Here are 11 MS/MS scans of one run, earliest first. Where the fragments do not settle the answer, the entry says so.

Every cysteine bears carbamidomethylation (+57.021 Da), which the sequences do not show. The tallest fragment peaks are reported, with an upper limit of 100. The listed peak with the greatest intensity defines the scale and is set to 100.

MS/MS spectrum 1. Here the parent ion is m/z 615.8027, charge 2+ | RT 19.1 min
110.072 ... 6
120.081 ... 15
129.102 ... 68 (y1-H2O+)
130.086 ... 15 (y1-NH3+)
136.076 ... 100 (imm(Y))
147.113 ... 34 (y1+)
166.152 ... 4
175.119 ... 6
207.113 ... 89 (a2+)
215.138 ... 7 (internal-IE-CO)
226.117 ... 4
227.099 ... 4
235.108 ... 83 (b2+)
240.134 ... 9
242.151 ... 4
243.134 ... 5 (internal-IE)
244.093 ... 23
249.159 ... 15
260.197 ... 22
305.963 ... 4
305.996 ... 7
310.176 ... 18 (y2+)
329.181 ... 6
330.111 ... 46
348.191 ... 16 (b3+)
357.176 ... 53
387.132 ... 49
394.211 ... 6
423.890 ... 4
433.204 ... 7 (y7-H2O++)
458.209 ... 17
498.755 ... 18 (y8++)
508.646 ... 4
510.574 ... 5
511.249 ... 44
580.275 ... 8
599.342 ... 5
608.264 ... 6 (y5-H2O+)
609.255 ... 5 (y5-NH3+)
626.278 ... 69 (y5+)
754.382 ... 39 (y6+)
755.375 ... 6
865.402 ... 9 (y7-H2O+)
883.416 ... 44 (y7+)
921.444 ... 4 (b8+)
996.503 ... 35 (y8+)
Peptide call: AYIEKNSDYK
Probability correct: 0.98
Modifications: none | Monoisotopic mass: 1229.5928 Da | Mass error: -1.6 ppm | Matched intensity: 64% | Bonds covered: 6 of 9

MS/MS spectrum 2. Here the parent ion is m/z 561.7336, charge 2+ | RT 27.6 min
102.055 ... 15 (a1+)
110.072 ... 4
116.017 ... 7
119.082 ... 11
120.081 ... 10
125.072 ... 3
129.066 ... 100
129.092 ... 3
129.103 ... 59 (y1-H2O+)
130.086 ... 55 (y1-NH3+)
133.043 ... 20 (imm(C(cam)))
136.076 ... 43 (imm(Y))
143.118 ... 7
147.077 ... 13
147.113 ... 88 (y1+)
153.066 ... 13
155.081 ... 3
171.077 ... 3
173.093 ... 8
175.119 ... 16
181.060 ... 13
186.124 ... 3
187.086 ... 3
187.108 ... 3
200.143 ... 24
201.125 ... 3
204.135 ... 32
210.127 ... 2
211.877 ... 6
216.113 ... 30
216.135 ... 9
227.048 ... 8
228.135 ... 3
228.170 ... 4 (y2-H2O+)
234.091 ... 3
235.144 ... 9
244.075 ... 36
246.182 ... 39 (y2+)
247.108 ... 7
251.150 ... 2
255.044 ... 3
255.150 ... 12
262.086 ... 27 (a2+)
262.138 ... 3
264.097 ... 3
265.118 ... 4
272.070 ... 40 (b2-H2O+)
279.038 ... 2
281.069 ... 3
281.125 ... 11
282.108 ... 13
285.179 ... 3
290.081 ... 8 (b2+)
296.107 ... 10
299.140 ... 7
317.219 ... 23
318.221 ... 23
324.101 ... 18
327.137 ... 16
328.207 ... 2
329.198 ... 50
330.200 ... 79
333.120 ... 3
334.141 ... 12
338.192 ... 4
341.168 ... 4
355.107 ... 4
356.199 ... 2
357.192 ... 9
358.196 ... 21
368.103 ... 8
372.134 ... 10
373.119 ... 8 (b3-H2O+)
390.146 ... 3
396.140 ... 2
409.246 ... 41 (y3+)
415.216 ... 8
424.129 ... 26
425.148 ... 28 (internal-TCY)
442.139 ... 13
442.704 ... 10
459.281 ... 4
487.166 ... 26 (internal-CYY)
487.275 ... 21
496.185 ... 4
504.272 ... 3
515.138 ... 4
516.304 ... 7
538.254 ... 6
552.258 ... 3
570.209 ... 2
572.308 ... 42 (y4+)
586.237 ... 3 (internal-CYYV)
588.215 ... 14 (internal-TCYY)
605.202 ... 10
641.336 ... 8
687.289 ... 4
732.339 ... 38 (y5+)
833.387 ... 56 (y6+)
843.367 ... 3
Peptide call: ECTCYYVK
Probability correct: 0.98
Modifications: only the fixed ones | Monoisotopic mass: 1121.4522 Da | Mass error: +0.4 ppm | Matched intensity: 42% | Bonds covered: 6 of 7

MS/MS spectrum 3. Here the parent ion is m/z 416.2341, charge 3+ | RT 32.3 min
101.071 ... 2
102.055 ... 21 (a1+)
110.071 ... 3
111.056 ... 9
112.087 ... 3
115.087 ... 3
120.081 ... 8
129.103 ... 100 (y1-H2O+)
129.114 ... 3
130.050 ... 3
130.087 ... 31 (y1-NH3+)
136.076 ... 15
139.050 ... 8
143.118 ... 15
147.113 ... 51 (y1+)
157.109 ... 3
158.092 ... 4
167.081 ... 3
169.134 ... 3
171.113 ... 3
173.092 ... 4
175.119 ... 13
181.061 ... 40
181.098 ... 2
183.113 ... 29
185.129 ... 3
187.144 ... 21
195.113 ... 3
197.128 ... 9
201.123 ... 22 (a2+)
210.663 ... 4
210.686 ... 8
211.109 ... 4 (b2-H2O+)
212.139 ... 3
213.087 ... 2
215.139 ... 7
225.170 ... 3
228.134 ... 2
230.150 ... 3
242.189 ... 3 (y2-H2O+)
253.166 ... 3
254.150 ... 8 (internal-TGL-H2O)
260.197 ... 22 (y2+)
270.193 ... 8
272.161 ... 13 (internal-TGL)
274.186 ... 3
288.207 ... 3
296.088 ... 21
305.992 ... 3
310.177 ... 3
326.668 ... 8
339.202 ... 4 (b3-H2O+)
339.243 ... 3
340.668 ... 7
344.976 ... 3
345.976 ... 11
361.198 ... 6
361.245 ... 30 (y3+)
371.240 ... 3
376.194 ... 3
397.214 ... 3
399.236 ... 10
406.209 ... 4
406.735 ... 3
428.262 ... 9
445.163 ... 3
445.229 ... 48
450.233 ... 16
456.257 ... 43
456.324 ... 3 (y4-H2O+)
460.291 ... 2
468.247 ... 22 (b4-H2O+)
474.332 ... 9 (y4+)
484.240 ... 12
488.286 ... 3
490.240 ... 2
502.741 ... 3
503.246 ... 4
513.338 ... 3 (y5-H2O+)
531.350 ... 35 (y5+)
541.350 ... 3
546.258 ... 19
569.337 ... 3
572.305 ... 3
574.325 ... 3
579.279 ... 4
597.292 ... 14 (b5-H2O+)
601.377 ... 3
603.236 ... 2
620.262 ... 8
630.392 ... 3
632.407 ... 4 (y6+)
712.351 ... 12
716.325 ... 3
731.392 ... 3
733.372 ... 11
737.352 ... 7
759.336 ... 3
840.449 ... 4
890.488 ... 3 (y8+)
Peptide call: EVKEETGLTLK
Probability correct: 0.99
Modifications: none | Monoisotopic mass: 1245.6816 Da | Mass error: -0.9 ppm | Matched intensity: 41% | Bonds covered: 7 of 10

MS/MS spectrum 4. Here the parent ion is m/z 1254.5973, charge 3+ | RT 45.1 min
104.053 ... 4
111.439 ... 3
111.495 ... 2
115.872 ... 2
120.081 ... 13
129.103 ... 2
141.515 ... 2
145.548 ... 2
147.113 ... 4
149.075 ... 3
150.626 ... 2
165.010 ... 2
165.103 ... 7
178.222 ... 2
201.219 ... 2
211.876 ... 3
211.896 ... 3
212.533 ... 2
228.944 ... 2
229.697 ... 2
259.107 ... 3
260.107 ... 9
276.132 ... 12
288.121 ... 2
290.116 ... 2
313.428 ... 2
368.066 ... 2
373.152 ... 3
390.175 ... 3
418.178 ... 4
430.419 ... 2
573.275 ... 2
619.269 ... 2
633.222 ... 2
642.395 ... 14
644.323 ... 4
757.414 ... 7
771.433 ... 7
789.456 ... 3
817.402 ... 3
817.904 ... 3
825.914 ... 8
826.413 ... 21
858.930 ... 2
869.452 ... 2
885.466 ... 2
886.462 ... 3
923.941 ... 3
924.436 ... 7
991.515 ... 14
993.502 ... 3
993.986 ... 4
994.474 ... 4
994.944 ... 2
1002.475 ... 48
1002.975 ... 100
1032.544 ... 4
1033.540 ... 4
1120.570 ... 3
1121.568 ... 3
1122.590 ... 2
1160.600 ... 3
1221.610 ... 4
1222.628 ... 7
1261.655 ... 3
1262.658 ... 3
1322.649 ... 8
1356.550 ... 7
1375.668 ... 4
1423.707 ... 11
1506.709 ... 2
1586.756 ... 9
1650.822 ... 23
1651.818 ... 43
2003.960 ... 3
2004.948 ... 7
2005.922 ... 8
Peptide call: unidentified

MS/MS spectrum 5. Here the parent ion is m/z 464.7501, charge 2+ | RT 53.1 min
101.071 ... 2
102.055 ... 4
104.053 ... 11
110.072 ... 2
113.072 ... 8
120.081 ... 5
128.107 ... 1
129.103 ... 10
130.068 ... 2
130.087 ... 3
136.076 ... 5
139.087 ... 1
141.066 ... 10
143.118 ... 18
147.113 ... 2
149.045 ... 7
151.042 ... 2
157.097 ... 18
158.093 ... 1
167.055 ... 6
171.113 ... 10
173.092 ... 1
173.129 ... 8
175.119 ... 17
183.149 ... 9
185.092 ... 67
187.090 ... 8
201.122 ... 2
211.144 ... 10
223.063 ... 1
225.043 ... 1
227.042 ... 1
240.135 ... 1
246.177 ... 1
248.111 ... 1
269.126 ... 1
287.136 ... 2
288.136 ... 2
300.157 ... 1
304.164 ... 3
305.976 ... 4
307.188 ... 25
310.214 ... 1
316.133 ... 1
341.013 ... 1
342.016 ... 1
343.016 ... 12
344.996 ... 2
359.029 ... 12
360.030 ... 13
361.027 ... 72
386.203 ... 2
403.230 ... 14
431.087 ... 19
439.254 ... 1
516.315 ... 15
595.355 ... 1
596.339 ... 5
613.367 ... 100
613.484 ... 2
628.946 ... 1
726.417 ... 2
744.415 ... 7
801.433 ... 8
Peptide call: no reliable match

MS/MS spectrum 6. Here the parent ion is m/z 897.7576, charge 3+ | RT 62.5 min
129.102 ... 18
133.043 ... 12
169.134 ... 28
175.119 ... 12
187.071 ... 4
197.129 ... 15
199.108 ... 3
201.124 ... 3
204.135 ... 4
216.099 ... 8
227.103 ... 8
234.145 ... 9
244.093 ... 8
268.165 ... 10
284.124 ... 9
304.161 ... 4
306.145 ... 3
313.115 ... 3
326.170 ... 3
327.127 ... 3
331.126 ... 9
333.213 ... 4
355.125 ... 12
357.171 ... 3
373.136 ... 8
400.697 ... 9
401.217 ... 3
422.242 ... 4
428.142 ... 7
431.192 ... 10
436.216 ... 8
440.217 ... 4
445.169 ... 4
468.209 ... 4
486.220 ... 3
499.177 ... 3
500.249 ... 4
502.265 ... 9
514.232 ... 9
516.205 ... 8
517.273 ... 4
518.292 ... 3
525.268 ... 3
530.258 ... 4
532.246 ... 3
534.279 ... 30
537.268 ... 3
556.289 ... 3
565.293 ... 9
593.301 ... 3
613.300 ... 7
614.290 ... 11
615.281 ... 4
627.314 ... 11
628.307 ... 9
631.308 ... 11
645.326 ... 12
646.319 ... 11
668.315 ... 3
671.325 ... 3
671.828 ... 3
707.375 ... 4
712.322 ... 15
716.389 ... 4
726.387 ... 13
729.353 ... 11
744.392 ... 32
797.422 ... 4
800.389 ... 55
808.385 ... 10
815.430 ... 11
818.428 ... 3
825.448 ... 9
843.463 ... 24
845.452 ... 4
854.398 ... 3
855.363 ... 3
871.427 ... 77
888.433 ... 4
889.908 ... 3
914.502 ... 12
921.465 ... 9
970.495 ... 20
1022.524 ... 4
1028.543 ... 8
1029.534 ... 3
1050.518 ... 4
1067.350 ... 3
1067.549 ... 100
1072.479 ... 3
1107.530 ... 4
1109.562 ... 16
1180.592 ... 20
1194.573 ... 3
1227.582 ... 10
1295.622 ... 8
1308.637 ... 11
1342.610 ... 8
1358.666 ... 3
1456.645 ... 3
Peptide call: no reliable match

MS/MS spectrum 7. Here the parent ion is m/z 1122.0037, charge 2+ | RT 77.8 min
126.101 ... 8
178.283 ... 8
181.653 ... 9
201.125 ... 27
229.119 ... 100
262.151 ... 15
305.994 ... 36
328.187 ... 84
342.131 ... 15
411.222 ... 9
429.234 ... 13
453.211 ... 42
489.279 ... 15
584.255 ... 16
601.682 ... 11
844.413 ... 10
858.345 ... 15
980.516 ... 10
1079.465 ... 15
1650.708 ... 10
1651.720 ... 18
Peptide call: unknown

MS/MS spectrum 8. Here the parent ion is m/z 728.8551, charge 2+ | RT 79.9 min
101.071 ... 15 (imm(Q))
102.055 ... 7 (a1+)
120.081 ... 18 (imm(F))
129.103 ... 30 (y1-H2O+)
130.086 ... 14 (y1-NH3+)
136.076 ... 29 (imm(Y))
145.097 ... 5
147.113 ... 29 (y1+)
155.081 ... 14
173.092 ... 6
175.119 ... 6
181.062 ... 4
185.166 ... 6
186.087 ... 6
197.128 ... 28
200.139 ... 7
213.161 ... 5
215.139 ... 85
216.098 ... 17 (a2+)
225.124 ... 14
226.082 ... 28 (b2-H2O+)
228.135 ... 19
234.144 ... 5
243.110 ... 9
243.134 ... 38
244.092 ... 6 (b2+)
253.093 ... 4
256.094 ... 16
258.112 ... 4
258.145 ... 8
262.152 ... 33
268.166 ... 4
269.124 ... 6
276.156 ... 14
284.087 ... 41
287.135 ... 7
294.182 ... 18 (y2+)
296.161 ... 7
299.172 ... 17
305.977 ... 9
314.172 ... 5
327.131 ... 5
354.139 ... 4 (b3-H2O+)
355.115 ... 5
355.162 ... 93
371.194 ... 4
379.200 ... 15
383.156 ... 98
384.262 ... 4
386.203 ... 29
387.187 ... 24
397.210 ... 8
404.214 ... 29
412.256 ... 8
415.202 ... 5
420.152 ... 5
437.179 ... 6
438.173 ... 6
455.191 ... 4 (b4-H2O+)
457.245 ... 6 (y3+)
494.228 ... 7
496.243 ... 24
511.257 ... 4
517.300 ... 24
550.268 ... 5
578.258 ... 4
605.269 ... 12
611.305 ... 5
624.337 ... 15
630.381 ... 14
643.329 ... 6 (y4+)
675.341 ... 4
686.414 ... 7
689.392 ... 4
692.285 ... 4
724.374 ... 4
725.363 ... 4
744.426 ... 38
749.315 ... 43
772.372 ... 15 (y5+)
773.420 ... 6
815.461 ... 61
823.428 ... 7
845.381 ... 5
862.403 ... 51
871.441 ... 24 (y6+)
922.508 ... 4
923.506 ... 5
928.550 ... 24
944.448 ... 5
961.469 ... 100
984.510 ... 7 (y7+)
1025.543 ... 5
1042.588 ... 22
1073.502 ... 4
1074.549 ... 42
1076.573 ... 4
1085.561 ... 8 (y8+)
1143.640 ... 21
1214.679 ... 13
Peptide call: ENQTIVEWYFK
Probability correct: 0.90
Modifications: none | Monoisotopic mass: 1455.7034 Da | Mass error: -5.3 ppm | Matched intensity: 17% | Bonds covered: 9 of 10
Looks chimeric with: ELATNLANLIQEK (2+), giving b2+ = 243.134, y2+ = 276.156, b3+ = 314.172, y3+ = 404.214, y4+ = 517.300, y5+ = 630.381, y6+ = 744.426, y7+ = 815.461, y8+ = 928.550, y9+ = 1042.588, y10+ = 1143.640, y11+ = 1214.679

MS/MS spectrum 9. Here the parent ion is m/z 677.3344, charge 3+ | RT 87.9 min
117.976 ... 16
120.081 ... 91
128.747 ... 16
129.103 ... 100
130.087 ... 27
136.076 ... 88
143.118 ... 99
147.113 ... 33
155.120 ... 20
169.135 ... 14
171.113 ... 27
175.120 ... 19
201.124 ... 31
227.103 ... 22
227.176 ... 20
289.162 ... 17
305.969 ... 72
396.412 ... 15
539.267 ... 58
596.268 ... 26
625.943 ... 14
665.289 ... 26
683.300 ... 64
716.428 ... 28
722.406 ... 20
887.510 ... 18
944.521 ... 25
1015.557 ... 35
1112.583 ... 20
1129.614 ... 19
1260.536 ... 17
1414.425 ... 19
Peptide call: no reliable match

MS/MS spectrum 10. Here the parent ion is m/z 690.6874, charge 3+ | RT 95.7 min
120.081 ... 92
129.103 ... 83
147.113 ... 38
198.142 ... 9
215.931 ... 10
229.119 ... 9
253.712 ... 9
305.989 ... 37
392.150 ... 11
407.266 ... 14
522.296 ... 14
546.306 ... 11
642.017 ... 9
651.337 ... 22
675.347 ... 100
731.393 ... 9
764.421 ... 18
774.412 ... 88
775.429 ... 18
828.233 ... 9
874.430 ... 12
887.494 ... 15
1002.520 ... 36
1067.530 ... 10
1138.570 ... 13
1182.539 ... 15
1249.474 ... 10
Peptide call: not identified

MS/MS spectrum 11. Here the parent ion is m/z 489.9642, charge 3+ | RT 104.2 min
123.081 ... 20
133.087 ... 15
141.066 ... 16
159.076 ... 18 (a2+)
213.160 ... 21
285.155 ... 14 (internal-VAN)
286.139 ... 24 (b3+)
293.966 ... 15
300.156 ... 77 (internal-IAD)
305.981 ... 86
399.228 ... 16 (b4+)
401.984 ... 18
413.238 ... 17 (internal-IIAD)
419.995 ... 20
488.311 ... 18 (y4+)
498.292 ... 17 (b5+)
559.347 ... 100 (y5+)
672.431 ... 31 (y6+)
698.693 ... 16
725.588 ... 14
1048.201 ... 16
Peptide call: ADVIVANIIADIIK
Probability correct: 0.90
Modifications: none | Monoisotopic mass: 1466.8708 Da | Mass error: -0.0 ppm | Matched intensity: 56% | Bonds covered: 6 of 13

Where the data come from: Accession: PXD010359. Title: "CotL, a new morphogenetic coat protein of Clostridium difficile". Taxonomy: Clostridioides difficile 630. Experimental condition: strain: 630; material: spores; extract: total spore proteins, urea 8 M. Proteins were subjected to digestion with trypsin. Which instrument and fragmentation? Q Exactive HF and HCD.